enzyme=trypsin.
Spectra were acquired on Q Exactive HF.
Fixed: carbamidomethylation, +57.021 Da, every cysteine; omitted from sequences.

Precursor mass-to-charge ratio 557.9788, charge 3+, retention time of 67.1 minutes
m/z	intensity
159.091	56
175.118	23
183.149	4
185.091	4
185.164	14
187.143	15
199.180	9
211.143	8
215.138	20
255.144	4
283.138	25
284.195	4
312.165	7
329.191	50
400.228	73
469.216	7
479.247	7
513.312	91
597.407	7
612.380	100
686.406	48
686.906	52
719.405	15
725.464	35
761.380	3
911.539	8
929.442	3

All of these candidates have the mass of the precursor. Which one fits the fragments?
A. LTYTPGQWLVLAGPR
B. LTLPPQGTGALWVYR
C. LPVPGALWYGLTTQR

Option A.

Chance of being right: 99%
What each peak is:
612.38 y6
513.31 y5
400.23 y4
159.09 imm. W
329.19 y3
725.46 y7
283.14 int PGQ
175.12 y1
215.14 b2
187.14 a2
911.54 y8
469.22 int PGQW
479.25 b4
312.17 y3-NH3
284.20 int VLA
255.14 y2-NH3
761.38 b7
929.44 b8-H2O